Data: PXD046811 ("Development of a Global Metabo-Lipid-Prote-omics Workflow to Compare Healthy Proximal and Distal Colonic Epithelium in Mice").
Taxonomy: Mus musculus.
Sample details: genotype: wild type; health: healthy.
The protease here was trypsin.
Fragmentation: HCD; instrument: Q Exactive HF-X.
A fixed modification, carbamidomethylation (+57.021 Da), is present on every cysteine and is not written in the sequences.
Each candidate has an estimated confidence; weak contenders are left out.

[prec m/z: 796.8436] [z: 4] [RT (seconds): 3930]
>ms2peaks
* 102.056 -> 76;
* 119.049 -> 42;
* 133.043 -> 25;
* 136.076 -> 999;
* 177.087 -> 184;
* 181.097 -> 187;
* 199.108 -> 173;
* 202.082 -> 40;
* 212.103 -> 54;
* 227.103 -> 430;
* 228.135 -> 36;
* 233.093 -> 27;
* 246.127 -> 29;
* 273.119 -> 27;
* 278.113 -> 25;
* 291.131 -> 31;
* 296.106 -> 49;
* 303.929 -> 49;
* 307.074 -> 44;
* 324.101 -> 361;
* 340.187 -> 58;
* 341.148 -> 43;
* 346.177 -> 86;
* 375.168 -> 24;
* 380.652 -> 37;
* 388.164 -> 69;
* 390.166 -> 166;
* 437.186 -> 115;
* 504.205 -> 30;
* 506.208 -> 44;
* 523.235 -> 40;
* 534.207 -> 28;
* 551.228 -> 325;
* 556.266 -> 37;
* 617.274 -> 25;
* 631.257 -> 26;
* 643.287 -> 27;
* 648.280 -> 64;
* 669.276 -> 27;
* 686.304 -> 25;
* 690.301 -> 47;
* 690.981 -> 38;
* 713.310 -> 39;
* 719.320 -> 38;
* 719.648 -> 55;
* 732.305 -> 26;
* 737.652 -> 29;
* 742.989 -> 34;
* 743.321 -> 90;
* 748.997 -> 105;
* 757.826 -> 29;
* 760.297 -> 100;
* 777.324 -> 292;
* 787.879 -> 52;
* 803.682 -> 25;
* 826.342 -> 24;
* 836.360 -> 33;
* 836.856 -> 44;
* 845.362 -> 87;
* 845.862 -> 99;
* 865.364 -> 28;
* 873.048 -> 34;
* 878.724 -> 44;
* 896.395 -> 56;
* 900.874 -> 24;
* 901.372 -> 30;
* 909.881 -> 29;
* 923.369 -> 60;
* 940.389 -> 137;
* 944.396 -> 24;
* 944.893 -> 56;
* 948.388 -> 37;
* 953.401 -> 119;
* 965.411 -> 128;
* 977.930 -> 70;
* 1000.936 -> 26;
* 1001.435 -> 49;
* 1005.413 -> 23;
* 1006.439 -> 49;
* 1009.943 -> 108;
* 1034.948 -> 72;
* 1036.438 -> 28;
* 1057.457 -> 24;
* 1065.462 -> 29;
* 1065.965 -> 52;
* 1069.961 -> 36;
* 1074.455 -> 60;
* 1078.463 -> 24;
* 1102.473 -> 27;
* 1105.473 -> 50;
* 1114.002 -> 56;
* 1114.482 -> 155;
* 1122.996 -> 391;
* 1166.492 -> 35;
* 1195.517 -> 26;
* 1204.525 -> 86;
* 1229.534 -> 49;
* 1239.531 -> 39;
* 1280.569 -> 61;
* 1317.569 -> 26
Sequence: YCLNPEYPELSEPTHN(deam)HHPHNYYNSA [0.90]
PTMs: deamidation on N16
Intensity explained: 78%
Cleavages seen: 16 of 25
Neutral mass: 3183.345 Da
Residues whose order the peaks leave open: Y1-C2, P13-N16, P19-Y23, S25-A26
Peaks accounted for:
177.087	y2 +SA
291.131	y3 +N
965.411	y8
1102.473	y9 +H
1239.531	y10 +H
845.362	y14^2+
909.881	y15^2+ +E
953.401	y16^2+ +S
1009.943	y17^2+ +L
1074.455	y18^2+ +E
1122.996	y19^2+ +P
748.997	y19^3+
1204.525	y20^2+ +Y
1317.569	y22^2+ +PE
878.724	y22^3+
324.101	b2 +YC
437.186	b3 +L
551.228	b4 +N
648.280	b5 +P
777.324	b6 +E
940.389	b7 +Y
1166.492	b9 +PE
273.119	y3-18
948.388	y8-17
669.276	y11-17^2+
836.360	y14-18^2+
836.856	y14-17^2+
900.874	y15-18^2+
901.372	y15-17^2+
944.396	y16-18^2+
944.893	y16-17^2+
1000.936	y17-18^2+
1001.435	y17-17^2+
1065.462	y18-18^2+
1114.482	y19-17^2+
1195.517	y20-18^2+
534.207	b4-17
631.257	b5-17
760.297	b6-17
923.369	b7-17
296.106	a2
523.235	a4
181.097	int. PT-18
199.108	int. PT
202.082	int. NS
212.103	int. NP
227.103	int. PE
228.135	int. LN
278.113	int. NY
340.187	int. PEL
341.148	int. NPE
388.164	int. CLN
390.166	int. PEY
102.056	E immonium
133.043	C(cam) immonium
136.076	Y immonium
845.862	y14^2+ 13C
1065.965	y18-18^2+ 13C